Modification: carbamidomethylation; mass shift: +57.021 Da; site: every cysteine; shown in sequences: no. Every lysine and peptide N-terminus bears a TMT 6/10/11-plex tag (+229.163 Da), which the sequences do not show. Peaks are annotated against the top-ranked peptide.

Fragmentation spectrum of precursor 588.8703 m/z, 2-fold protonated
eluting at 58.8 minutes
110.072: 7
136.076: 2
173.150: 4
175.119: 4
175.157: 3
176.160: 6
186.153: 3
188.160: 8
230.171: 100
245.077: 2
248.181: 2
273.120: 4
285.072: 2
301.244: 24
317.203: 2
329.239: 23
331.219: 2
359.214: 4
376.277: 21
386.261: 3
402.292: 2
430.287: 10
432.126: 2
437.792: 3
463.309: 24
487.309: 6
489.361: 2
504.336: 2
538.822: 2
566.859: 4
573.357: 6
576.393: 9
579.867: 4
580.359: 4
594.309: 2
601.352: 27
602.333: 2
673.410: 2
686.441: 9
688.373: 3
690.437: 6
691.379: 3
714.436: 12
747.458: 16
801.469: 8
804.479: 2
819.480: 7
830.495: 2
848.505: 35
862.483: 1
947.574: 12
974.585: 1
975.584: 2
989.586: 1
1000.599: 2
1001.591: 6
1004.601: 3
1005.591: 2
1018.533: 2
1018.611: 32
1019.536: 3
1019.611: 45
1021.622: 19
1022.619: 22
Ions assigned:
tag ion	230.171
int TGN	273.120
a1	301.244
b1	329.239
y1	376.277
a2	402.292
b2	430.287
y2	463.309
b3	487.309
a4	573.357
y3	576.393
prec-H2O(2+)	579.867
prec-NH3(2+)	580.359
b4	601.352
y4-NH3	673.410
a5	686.441
y4	690.437
b5	714.436
y5	747.458
b6	801.469
y6-H2O	830.495
y6	848.505
Candidates:
1. VTGNISK | high
PTMs: only the fixed ones
Formula: C46[13C]8H95N11[15N]2O15
Monoisotopic mass: 1175.7280 Da
Share of listed intensity explained: 59%
Bond coverage: 6 of 6
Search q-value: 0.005
Source protein: Acetolactate synthase catalytic subunit, mitochondrial (ILV2, P07342)
Position in protein: 381-387
Species: Saccharomyces cerevisiae
Measured neutral mass: 1175.726 Da
Stretches of unproven order: none

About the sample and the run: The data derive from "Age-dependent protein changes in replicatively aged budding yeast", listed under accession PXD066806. Biological source: Saccharomyces cerevisiae. Sample details: strain: BY4743 (diploid); material: isolated nuclei. The peptides come from proteins digested with trypsin. Mass spectrometer: Q Exactive.